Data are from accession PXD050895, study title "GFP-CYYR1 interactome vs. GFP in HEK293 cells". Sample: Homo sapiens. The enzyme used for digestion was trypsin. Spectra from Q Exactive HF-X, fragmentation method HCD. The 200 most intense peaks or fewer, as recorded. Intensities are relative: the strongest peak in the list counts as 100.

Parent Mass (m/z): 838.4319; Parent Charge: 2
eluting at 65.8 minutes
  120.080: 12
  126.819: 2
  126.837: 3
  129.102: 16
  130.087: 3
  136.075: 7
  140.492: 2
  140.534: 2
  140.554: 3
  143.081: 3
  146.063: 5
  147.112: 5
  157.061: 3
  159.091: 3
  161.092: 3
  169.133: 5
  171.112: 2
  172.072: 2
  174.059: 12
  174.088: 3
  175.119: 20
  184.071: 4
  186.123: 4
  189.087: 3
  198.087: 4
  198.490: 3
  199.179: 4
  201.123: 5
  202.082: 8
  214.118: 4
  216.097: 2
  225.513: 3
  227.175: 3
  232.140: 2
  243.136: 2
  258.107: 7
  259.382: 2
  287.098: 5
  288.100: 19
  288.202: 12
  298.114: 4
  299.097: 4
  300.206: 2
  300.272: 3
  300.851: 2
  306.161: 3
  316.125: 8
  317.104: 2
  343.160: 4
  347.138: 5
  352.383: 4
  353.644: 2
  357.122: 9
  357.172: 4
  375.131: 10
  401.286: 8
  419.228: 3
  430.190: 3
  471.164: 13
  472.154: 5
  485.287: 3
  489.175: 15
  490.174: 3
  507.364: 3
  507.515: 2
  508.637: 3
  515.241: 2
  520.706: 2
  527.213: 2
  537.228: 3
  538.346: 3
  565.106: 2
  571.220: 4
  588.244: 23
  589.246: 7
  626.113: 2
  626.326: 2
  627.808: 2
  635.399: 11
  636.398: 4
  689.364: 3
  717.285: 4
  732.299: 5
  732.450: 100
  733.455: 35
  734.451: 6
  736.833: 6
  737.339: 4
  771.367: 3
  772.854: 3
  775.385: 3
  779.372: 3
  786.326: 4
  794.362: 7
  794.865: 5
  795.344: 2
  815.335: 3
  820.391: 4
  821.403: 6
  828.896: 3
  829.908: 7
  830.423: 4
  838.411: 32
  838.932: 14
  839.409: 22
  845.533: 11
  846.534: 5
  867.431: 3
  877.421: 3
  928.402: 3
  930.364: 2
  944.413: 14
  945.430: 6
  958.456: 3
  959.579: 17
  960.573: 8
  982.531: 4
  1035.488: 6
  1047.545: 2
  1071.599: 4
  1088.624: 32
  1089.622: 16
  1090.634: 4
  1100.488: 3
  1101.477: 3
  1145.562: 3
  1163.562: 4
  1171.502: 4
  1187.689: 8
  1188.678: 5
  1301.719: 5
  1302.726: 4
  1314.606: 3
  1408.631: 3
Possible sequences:
* (+42.01)-MNSNVENLPPHIIR (prob. 0.99)
Modified residues: acetylation on the N-terminus | Chemical formula: C72H118N22O22S | Theoretical neutral mass: 1674.8512 Da | Precursor mass error: -1.1 ppm | Intensity explained: 56% | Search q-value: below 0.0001 | Protein: Ubiquitin-conjugating enzyme E2 S (UBE2S, Q16763) | Position in protein: 1-14 | Organism: Homo sapiens | Precursor neutral mass: 1674.849 Da | Stretches of unproven order: none
Fragment annotation:
175.119	y1
288.202	y2
401.286	y3
538.346	y4
635.399	y5
732.450	y6
845.533	y7
959.579	y8
1088.624	y9
1187.689	y10
1301.719	y11
174.059	b1
288.100	b2
375.131	b3
489.175	b4
588.244	b5
717.285	b6
944.413	b8
1071.599	y9-NH3
357.122	b3-H2O
471.164	b4-H2O
472.154	b4-NH3
571.220	b5-NH3
146.063	a1
347.138	a3
829.908	precursor-NH3++
174.088	int(NS-CO)
184.071	int(NS-H2O)
186.123	int(NV-CO)
199.179	int(II-CO)
202.082	int(NS)
214.118	int(NV)
227.175	int(II)
298.114	int(NSN-H2O)
316.125	int(NSN)
343.160	int(NVE)
430.190	int(SNVE)
589.246	b5 iso1
636.398	y5 iso1
733.455	y6 iso1
846.534	y7 iso1
1089.622	y9 iso1
1090.634	y9 iso2
1302.726	y11 iso1